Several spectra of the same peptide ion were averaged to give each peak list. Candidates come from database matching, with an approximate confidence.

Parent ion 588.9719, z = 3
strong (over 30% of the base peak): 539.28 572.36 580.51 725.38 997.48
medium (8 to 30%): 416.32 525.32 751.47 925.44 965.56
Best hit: QLAEDPFNNWVAL[Label:13C(6)]NK - 60%
Peak labels: b5-H2O 539.28

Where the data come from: The origin of the sample is Escherichia coli. The peptide ions were fragmented by HCD. Fragment tolerance: 0.5 m/z.